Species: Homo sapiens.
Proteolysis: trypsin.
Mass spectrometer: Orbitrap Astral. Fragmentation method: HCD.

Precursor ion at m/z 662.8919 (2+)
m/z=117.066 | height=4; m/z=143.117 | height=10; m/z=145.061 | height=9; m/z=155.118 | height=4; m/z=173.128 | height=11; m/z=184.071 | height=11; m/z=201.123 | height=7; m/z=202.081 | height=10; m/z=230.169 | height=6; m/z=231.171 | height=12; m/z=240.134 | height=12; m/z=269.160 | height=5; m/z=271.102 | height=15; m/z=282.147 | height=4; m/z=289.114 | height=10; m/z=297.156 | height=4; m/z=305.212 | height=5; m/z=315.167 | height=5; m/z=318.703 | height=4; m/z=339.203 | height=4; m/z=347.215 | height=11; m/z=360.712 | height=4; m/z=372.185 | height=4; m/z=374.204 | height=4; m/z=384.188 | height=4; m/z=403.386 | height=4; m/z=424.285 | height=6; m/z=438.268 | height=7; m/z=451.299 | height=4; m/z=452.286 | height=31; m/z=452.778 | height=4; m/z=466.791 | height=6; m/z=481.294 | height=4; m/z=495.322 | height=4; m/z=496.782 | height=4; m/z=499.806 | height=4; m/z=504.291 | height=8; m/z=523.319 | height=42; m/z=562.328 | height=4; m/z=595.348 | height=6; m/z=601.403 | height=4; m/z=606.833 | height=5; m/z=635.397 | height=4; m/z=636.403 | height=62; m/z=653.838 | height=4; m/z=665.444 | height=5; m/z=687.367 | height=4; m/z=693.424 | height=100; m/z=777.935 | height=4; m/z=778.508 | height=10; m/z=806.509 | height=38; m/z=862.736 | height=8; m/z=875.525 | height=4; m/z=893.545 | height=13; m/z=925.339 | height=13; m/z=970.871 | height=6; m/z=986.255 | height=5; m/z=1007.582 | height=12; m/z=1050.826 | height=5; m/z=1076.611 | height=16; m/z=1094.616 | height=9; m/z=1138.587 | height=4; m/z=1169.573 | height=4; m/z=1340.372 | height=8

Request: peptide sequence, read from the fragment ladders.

Precursor at m/z 662.8919 and 2+, hence neutral mass 1323.769 Da.

Start at 1.007 (a proton) and follow the b series from the N-terminus:
b1 452.286: +451.279 = F with the terminal +304.21
b2 523.319: +71.033 = A
b3 636.403: +113.084 = L/I
b4 693.424: +57.021 = G
b5 806.509: +113.085 = L/I
b6 893.545: +87.036 = S
b? 1007.582: +114.037 = a gap consistent with N, or G + G
b? 1094.616: +87.034 = S
Interval from the last b ion to the full peptide (MH+ less H2O): 212.15 = a gap (could be L/I + V, in either order)

That gives [+304.2071]-FALGLS<114.037>S<212.15>; these steps do not settle the rest. Leu and Ile weigh the same, so both are written L.

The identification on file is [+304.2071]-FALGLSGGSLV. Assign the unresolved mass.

114.037 = GG (calculated 114.043)
212.15 = LV (calculated 212.152)
Calculated mass 1323.772 Da; observed 1323.769 Da.

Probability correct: 0.99
Fragment annotation: 231.171 -> y2 +LV, 452.286 -> b1 +[+304.2071]-F, 523.319 -> b2 +A, 636.403 -> b3 +L, 693.424 -> b4 +G, 806.509 -> b5 +L, 893.545 -> b6 +S, 1007.582 -> b8 +GG, 1094.616 -> b9 +S, 875.525 -> b6-H2O, 1076.611 -> b9-H2O, 424.285 -> a1, 495.322 -> a2, 117.066 -> internal SG-CO, 145.061 -> internal SG, 173.128 -> internal LS-CO, 184.071 -> internal SGG-H2O, 201.123 -> internal LS, 202.081 -> internal SGG, 289.114 -> internal SGGS, 315.167 -> internal GLSG, 305.212 -> cleaved tag